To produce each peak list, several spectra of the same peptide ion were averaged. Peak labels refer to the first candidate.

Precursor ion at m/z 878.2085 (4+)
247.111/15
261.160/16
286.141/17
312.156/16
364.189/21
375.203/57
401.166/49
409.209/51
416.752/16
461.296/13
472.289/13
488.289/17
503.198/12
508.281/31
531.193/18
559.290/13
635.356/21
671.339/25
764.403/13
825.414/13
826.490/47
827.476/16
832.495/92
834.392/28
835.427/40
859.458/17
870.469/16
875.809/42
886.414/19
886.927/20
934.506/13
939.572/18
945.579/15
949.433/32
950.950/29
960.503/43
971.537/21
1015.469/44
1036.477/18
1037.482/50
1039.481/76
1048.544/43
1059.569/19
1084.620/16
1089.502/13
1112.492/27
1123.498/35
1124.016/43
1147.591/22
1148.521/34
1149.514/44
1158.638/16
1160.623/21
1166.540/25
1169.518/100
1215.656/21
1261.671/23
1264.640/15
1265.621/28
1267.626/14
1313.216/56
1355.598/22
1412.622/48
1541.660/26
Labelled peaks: 472.289 = y4 | 635.356 = y5 +Y | 764.403 = y6 +E | 835.427 = y7 +A | 934.506 = y8 +V | 1048.544 = y9 +N | 1147.591 = y10 +V | 1215.656 = y21²⁺ | 286.141 = b3 +GDI | 401.166 = b4 +D | 859.458 = b24³⁺ | 409.209 = y7-H2O²⁺ | 971.537 = y17-H2O²⁺
ID: GDIDIADALPVDQLNALKQEN(+0.98)KVNVAEYPSLR (prob. 0.45); or GDIDIADALPVDQLN(+0.98)ALKQENKVNVAEYPSLR (prob. 0.45)
The fragments leave the site open.
Protein match: Probable D,D-dipeptide-binding periplasmic protein DdpA (ddpA, P76128)
Protein positions: 245-276

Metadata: Source organism: Escherichia coli. Acquired with HCD fragmentation.